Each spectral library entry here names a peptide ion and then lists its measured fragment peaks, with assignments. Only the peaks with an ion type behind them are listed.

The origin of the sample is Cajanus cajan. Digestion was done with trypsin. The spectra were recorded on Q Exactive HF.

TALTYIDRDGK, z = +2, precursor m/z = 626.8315
mz 130.086; abundance 16.5; label y1-NH3
mz 136.076; abundance 38.3; label imm. Y
mz 145.097; abundance 45.7; label a2
mz 147.113; abundance 25.9; label y1
mz 173.092; abundance 67.0; label b2
mz 197.128; abundance 5.9; label internal LT-H2O
mz 204.134; abundance 5.8; label y2
mz 215.139; abundance 6.8; label internal LT
mz 286.177; abundance 8.4; label b3
mz 369.213; abundance 8.2; label b4-H2O
mz 475.263; abundance 17.4; label y4
mz 484.247; abundance 6.0; label y8^2
mz 590.290; abundance 7.6; label y5
mz 703.373; abundance 38.1; label y6
mz 866.437; abundance 66.6; label y7
mz 967.484; abundance 100.0; label y8
mz 1080.571; abundance 45.0; label y9
Confidence: high

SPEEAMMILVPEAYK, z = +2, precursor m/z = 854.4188
mz 130.086; abundance 5.3; label y1-NH3
mz 136.076; abundance 13.2; label imm. Y
mz 147.113; abundance 8.7; label y1
mz 157.097; abundance 16.8; label a2
mz 185.092; abundance 22.5; label b2
mz 197.129; abundance 2.5; label internal VP
mz 199.108; abundance 11.5; label internal PE-CO
mz 217.137; abundance 2.8; label internal MI-CO
mz 227.103; abundance 30.3; label internal PE
mz 245.131; abundance 4.0; label internal MI
mz 296.125; abundance 15.0; label b3-H2O
mz 298.140; abundance 23.3; label internal PEA
mz 310.175; abundance 10.8; label y2
mz 314.134; abundance 20.1; label b3
mz 356.145; abundance 18.7; label internal PEE
mz 358.216; abundance 4.7; label internal MIL
mz 376.171; abundance 3.4; label internal MMI
mz 381.214; abundance 16.1; label y3
mz 427.183; abundance 9.9; label internal PEEA
mz 443.178; abundance 10.2; label b4
mz 457.286; abundance 2.9; label internal MILV
mz 461.203; abundance 13.2; label internal PEAY
mz 486.219; abundance 4.9; label a5
mz 496.204; abundance 10.3; label b5-H2O
mz 514.215; abundance 19.1; label b5
mz 589.298; abundance 5.1; label y5-H2O
mz 607.309; abundance 100.0; label y5
mz 645.254; abundance 8.1; label b6
mz 706.377; abundance 12.9; label y6
mz 776.294; abundance 8.3; label b7
mz 819.461; abundance 15.6; label y7
mz 932.544; abundance 13.4; label y8
mz 1063.587; abundance 12.7; label y9
mz 1194.626; abundance 5.0; label y10
mz 1265.661; abundance 4.0; label y11
Confidence: high

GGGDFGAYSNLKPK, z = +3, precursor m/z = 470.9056
mz 130.086; abundance 11.9; label y1-NH3
mz 136.076; abundance 100.0; label imm. Y
mz 147.113; abundance 16.2; label y1
mz 172.072; abundance 16.3; label b3
mz 173.056; abundance 3.7; label internal GD
mz 177.102; abundance 9.4; label internal FG-CO
mz 200.139; abundance 3.5; label internal NL-CO
mz 202.082; abundance 16.8; label internal SN
mz 205.097; abundance 28.2; label internal FG
mz 207.113; abundance 13.0; label internal AY-CO
mz 223.108; abundance 3.7; label internal YS-CO
mz 226.155; abundance 14.0; label y2-H2O
mz 228.134; abundance 6.8; label internal NL
mz 230.077; abundance 13.3; label internal GGD
mz 235.108; abundance 23.4; label internal AY
mz 242.186; abundance 11.0; label internal LK
mz 244.166; abundance 54.6; label y2
mz 251.103; abundance 3.6; label internal YS
mz 263.103; abundance 3.8; label internal DF
mz 276.135; abundance 7.3; label internal FGA
mz 287.099; abundance 12.4; label b4
mz 315.167; abundance 13.9; label internal SNL
mz 320.124; abundance 8.5; label internal GDF
mz 365.145; abundance 10.1; label internal YSN
mz 372.259; abundance 15.9; label y3
mz 425.246; abundance 14.4; label y7^2
mz 460.762; abundance 3.2; label y8^2
mz 478.231; abundance 4.3; label internal YSNL
mz 485.345; abundance 8.9; label y4
mz 489.275; abundance 9.2; label y9^2
mz 599.388; abundance 12.8; label y5
mz 669.399; abundance 3.2; label y6-NH3
mz 686.420; abundance 42.6; label y6
mz 849.483; abundance 22.5; label y7
mz 920.519; abundance 7.4; label y8
mz 977.543; abundance 15.4; label y9
Confidence: high